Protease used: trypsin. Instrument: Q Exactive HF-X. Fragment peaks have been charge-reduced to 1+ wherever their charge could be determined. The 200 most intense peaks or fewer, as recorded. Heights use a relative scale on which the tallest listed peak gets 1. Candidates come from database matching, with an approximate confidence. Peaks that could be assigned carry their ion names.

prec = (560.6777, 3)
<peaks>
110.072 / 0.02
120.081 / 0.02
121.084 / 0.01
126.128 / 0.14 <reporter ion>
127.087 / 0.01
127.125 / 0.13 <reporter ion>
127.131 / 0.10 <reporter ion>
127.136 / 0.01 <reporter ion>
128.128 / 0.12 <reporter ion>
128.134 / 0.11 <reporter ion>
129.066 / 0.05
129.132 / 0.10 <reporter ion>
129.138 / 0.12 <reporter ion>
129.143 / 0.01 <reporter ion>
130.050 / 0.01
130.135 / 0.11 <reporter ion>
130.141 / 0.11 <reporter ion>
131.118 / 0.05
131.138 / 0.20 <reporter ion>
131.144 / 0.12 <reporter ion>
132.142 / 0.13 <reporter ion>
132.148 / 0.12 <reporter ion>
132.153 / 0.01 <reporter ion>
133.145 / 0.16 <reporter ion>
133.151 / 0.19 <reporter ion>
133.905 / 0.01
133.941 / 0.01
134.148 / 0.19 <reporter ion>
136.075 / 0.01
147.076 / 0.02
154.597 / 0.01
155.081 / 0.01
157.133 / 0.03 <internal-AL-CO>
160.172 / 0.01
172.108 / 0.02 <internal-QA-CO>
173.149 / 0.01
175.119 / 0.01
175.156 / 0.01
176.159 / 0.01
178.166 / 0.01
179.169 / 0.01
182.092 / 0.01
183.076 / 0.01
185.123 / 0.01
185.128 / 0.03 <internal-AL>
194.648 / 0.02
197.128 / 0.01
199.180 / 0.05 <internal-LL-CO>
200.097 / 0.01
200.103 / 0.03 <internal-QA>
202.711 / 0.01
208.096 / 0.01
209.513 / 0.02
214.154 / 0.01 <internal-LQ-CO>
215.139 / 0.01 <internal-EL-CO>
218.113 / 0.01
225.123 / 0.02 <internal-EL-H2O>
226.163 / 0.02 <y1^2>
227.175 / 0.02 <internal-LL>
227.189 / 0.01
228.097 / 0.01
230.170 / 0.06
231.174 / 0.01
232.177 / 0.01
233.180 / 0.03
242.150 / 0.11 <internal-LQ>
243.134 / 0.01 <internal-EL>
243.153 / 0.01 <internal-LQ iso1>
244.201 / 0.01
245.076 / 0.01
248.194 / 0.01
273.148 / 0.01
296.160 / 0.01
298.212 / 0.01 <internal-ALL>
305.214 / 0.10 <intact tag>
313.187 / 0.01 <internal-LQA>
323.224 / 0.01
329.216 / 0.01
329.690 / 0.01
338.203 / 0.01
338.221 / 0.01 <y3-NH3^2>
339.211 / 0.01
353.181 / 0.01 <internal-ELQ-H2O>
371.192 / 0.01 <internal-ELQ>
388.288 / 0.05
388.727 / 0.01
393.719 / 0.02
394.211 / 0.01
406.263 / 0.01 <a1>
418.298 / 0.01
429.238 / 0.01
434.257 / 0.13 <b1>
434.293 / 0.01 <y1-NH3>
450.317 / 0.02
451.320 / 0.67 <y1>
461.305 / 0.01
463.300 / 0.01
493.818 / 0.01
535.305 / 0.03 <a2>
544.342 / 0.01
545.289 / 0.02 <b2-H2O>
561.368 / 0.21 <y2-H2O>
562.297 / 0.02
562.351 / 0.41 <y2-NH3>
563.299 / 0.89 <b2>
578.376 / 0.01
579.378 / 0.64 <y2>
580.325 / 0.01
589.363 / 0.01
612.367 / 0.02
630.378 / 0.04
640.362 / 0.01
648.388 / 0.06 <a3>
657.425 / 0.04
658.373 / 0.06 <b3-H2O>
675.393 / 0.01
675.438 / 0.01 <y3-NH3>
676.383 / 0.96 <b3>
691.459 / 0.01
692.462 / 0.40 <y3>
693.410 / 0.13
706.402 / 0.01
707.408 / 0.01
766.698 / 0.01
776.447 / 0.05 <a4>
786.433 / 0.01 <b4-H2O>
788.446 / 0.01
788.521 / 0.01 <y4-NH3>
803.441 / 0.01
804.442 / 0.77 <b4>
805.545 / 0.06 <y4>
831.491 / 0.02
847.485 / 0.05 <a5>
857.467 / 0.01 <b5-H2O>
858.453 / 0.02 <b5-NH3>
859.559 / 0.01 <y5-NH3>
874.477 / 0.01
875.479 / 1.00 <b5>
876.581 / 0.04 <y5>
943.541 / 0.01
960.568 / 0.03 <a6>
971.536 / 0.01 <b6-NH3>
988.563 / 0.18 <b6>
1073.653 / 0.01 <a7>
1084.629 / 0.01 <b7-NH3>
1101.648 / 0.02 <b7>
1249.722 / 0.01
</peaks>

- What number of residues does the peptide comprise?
  A total of 9 residues.

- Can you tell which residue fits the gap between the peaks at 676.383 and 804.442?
  The residue matching the gap of 128.059 is glutamine (Q), residue mass 128.059.

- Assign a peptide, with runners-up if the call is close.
  (tmtpro)-EELQALLQK(tmtpro)
ID confidence: 99%

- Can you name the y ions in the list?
  y1, y2, y3, y4 and y5.

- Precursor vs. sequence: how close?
  Calculated m/z: 560.6778; error: -0.1 ppm.

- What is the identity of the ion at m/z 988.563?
  What appears at m/z 988.563 is b6, namely the first 6 residues (EELQAL), charge 1+.